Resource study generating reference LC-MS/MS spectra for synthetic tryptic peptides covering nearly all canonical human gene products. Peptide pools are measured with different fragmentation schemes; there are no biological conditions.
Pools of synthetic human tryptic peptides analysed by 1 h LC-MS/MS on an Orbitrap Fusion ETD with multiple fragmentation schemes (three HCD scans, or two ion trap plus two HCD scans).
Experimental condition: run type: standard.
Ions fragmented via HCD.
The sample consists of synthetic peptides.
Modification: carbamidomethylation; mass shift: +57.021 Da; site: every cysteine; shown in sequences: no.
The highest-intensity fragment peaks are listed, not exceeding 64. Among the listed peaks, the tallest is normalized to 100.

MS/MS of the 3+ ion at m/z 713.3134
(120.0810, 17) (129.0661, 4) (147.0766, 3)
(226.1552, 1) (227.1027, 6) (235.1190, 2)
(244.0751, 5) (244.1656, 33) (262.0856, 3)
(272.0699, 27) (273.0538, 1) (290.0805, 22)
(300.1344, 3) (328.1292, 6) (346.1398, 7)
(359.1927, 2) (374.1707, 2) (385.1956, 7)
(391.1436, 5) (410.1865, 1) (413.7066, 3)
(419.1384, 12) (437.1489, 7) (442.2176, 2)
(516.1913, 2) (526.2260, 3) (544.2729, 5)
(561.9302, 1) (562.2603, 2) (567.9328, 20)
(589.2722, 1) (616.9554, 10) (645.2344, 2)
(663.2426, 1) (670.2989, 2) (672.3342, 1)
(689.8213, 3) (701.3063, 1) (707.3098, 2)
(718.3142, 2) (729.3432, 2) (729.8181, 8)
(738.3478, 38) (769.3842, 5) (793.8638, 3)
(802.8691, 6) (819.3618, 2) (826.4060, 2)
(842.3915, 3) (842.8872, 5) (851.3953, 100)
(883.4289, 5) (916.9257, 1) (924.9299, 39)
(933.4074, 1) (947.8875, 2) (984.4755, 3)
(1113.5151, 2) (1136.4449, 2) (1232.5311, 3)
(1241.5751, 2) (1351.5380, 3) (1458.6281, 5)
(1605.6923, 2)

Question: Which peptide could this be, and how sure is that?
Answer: ECFPEPHQETGGPQGQDPK, probability 0.99

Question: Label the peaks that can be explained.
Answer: 120.0810 = immonium F | 226.1552 = y2-18 | 227.1027 = PE internal | 235.1190 = PH internal | 244.1656 = y2 | 262.0856 = a2 | 272.0699 = b2-18 | 290.0805 = b2 | 359.1927 = y3 | 374.1707 = FPE internal | 385.1956 = y7^2+ | 413.7066 = y8^2+ | 419.1384 = b3-18 | 437.1489 = b3 | 442.2176 = y9^2+ | 516.1913 = b4-18 | 526.2260 = PQGQD internal | 544.2729 = y5 | 567.9328 = y16^3+ | 589.2722 = PEPHQ internal | 616.9554 = y17^3+ | 645.2344 = b5-18 | 663.2426 = b5 | 670.2989 = y18^3+ | 672.3342 = y6 | 689.8213 = y13^2+ | 707.3098 = prec-18^3+ | 718.3142 = PEPHQE internal | 729.3432 = y14-18^2+ | 738.3478 = y14^2+ | 769.3842 = y7 | 793.8638 = y15-18^2+ | 802.8691 = y15^2+ | 826.4060 = y8 | 842.3915 = y16-18^2+ | 842.8872 = y16-17^2+ | 851.3953 = y16^2+ | 883.4289 = y9 | 924.9299 = y17^2+ | 947.8875 = b17^2+ | 984.4755 = y10 | 1113.5151 = y11 | 1136.4449 = b9-18 | 1241.5751 = y12 | 1351.5380 = b12-18